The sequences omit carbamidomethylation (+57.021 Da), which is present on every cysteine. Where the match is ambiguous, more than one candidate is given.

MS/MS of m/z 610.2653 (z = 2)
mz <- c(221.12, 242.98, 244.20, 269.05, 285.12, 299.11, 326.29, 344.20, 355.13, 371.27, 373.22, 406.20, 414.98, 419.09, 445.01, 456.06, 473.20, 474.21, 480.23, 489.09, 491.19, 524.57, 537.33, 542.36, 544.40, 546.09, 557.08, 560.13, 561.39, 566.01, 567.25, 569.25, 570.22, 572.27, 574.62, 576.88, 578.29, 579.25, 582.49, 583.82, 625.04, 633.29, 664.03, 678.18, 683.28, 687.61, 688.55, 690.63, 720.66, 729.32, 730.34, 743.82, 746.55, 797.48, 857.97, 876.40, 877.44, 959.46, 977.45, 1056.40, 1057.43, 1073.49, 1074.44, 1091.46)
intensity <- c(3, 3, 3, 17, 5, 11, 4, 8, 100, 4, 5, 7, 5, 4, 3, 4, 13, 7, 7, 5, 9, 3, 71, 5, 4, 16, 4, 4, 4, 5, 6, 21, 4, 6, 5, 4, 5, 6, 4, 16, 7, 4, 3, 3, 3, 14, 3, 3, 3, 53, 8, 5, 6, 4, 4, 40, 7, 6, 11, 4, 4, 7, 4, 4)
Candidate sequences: {"GANTFCYCVK": "very strong, 99%"}
Mods: only the fixed ones
Theoretical neutral mass: 1218.5162 Da
Precursor error: -0.1 ppm
Matched intensity: 46%
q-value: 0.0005
Order taken from the database: G1-A2, C8-K10
Fragment assignments: y8-H2O++ 537.33; y5 729.32; y6 876.40; y4 569.25; y8++ 546.09; b5-H2O 473.20; y7 977.45; b5 491.19; b4 344.20; y5 isotope 730.34; y6 isotope 877.44; y3 406.20; y7-H2O 959.46; b6-H2O 633.29; y8 1091.46; b9-NH3 1056.40; y4 isotope 570.22

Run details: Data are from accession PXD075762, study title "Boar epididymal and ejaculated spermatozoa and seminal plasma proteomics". Sample origin: Sus scrofa domesticus. Sample details: strain: Pietrain; material: ejaculated spermatozoa; health: mature fertile; fraction: gel band 3; extract: SDS extraction, SDS-PAGE in-gel tryptic digest. Proteolysis was carried out with trypsin. Mass spectrometer LTQ Orbitrap Velos, fragmentation CID. Fragment m/z values are accurate only to about 0.5.